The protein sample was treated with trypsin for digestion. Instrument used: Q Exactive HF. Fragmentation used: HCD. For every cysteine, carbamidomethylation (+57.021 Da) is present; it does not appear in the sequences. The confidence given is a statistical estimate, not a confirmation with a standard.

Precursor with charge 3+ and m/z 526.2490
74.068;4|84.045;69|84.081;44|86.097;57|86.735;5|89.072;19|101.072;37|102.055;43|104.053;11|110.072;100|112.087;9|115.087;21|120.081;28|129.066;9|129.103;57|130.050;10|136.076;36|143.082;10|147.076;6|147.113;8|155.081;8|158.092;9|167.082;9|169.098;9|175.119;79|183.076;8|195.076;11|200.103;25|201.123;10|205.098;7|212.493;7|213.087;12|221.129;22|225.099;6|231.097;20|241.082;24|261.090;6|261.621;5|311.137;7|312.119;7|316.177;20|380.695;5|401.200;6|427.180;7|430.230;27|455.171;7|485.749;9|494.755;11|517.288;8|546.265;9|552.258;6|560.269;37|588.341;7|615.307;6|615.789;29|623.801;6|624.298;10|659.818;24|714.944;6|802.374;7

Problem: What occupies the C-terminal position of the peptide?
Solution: The residue is arginine (R).

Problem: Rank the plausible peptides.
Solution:
* EEAQMEVEHYRR 99%

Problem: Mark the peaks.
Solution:
110.072,immonium H
175.119,y1
84.045,immonium E-H2O
102.055,a1
560.269,y8++
101.072,immonium Q
136.076,immonium Y
615.789,y9-NH3++
430.230,y6++
200.103,AQ internal
241.082,b2-H2O
659.818,y10++
231.097,a2
316.177,y4++
104.053,immonium M
494.755,y7++
624.298,y9++
112.087,immonium R-NH3
158.092,y1-NH3
485.749,y7-H2O++
312.119,b3-H2O
261.090,ME internal
380.695,y5++

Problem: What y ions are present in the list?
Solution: y1, y4, y5, y6, y7, y8, y9 and y10.

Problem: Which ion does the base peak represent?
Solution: m/z 110.072 is identified as immonium H, representing the immonium ion of histidine.

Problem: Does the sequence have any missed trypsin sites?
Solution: No cut occurred after R11, so the count is 1.